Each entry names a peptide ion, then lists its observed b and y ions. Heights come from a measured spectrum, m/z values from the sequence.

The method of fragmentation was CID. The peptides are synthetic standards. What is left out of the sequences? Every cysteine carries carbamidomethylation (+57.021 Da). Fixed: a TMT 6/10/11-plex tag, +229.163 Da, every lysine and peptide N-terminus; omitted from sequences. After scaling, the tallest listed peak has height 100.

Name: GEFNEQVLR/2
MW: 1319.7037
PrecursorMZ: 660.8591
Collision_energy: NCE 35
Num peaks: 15
287.192 1 b1
288.203 38 y2
379.711 1 y6++
387.271 9 y3
416.234 2 b2
453.246 6 y7++
515.330 54 y4
517.767 24 y8++
563.303 6 b3
644.373 23 y5
806.388 100 b5
905.484 4 y7
1033.515 69 b7
1034.526 36 y8
1146.599 4 b8

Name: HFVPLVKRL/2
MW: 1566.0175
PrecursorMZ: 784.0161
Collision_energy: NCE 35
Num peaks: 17
367.229 26 b1
477.837 2 y6++
514.298 42 b2
600.905 3 y8++
613.366 57 b3
640.418 3 b7++
645.461 5 y3
710.419 4 b4
718.469 46 b8++
744.529 5 y4
823.503 5 b5
857.613 2 y5
922.571 4 b6
954.666 100 y6
1053.735 36 y7
1200.803 46 y8
1279.829 2 b7

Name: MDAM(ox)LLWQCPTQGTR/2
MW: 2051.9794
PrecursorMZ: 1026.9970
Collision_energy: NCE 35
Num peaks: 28
333.188 6 y3
361.211 5 b1
461.247 2 y4
476.238 69 b2
547.275 12 b3
562.294 1 y5
659.347 38 y6
694.310 12 b4
753.863 2 y12++
789.382 1 y13++
807.394 26 b5
819.378 50 y7
846.895 4 y14++
920.478 53 b6
947.436 46 y8
1106.558 17 b7
1133.516 100 y9
1234.616 21 b8
1246.600 38 y10
1359.684 22 y11
1394.647 17 b9
1491.700 2 b10
1506.719 8 y12
1577.756 33 y13
1592.747 3 b11
1692.783 7 y14
1720.806 4 b12
1878.875 4 b14

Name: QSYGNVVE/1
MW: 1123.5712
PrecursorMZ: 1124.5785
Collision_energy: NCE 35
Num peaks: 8
358.229 6 b1
445.261 7 b2
608.324 9 b3
665.346 8 b4
767.357 1 y7
779.389 46 b5
878.457 89 b6
977.525 100 b7

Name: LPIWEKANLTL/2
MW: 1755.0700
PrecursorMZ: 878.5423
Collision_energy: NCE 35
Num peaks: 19
343.254 34 b1
440.307 2 b2
553.391 7 b3
602.350 1 y8++
613.389 8 b6++
648.908 10 b7++
705.929 40 b8++
707.419 6 y10++
739.470 6 b4
762.471 47 b9++
812.995 40 b10++
868.513 8 b5
888.572 11 y6
1017.614 10 y7
1203.693 14 y8
1225.771 1 b6
1296.808 2 b7
1316.778 2 y9
1413.830 100 y10

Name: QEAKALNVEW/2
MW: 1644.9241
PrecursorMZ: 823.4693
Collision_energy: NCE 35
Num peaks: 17
358.229 5 b1
487.271 11 b2
493.805 10 b5++
550.347 19 b6++
558.308 5 b3
607.369 56 b7++
656.903 50 b8++
721.424 100 b9++
915.566 5 b4
986.604 4 b5
1088.630 4 y7
1099.688 6 b6
1159.667 10 y8
1213.730 3 b7
1288.710 6 y9
1312.799 2 b8
1441.842 1 b9

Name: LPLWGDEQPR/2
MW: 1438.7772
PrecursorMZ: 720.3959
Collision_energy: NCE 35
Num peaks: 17
272.172 1 y2
343.254 29 b1
400.230 8 y3
440.307 1 b2
529.273 41 y4
549.272 2 y9++
553.391 7 b3
644.300 2 y5
701.321 7 y6
739.470 4 b4
796.492 1 b5
887.401 9 y7
911.519 39 b6
1000.485 3 y8
1040.561 9 b7
1097.537 100 y9
1168.620 7 b8

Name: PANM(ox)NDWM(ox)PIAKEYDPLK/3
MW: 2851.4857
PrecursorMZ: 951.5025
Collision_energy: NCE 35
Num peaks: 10
376.276 3 y1
586.413 19 y3
711.424 1 y8++
816.492 3 y10++
864.503 2 y5
888.408 4 b6
930.481 100 b12++
983.050 2 y12++
1134.047 14 b15++
1221.523 1 b8

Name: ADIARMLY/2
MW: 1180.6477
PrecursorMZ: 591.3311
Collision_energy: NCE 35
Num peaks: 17
182.081 3 y1
295.165 5 y2
301.207 10 b1
378.732 60 b5++
416.234 100 b2
426.206 1 y3
444.252 36 b6++
500.794 62 b7++
529.318 23 b3
582.307 8 y4
600.355 12 b4
653.344 8 y5
756.457 3 b5
766.428 99 y6
881.455 14 y7
887.497 1 b6
1000.581 1 b7